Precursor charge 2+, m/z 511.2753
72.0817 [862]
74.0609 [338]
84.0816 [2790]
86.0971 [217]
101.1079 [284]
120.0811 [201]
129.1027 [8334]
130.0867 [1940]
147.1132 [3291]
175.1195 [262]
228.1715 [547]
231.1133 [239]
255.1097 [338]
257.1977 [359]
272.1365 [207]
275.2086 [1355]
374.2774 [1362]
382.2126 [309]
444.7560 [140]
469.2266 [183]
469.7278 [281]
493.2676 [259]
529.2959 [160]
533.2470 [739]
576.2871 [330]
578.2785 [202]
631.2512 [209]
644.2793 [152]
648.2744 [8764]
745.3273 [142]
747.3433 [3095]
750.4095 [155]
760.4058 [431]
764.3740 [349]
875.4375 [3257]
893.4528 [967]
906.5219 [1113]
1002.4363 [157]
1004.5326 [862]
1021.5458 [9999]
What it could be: {"DRFNDVKK": "99%"}
Modifications: none | Calculated monoisotopic mass: 1020.5352 Da | Precursor mass error: +0.8 ppm | Share of listed intensity explained: 89% | Protein's organism: Enterobacter cloacae | Precursor neutral mass: 1020.536 Da | Residues the ladder does not order: F3-N4
Annotation:
72.0817 [862] [immonium V]
74.0609 [338] [n/a]
84.0816 [2790] [immonium K-17]
86.0971 [217] [n/a]
101.1079 [284] [immonium K]
120.0811 [201] [immonium F]
129.1027 [8334] [y1-18]
130.0867 [1940] [y1-17]
147.1132 [3291] [y1]
175.1195 [262] [n/a]
228.1715 [547] [internal VK]
231.1133 [239] [n/a]
255.1097 [338] [b2-17]
257.1977 [359] [y2-18]
272.1365 [207] [b2]
275.2086 [1355] [y2]
374.2774 [1362] [y3]
382.2126 [309] [n/a]
444.7560 [140] [y7-18^2+]
469.2266 [183] [n/a]
469.7278 [281] [n/a]
493.2676 [259] [n/a]
529.2959 [160] [n/a]
533.2470 [739] [b4]
576.2871 [330] [n/a]
578.2785 [202] [n/a]
631.2512 [209] [b5-17]
644.2793 [152] [n/a]
648.2744 [8764] [b5]
745.3273 [142] [n/a]
747.3433 [3095] [b6]
750.4095 [155] [y6]
760.4058 [431] [n/a]
764.3740 [349] [n/a]
875.4375 [3257] [b7]
893.4528 [967] [n/a]
906.5219 [1113] [y7]
1002.4363 [157] [n/a]
1004.5326 [862] [n/a]
1021.5458 [9999] [precursor]

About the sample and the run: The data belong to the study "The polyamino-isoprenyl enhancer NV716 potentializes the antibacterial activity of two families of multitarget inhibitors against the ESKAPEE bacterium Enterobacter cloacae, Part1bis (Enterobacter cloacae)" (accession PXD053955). In terms of species, the sample is from Enterobacter cloacae. Sample conditions: strain: ATCC 23355; material: cell lysate; extract: streptavidin enrichment of click-labelled proteins. Protease for the digest: trypsin. Instrument of acquisition: Q Exactive Plus. Fragment m/z values are singly charged equivalents where a charge could be assigned, and as recorded otherwise.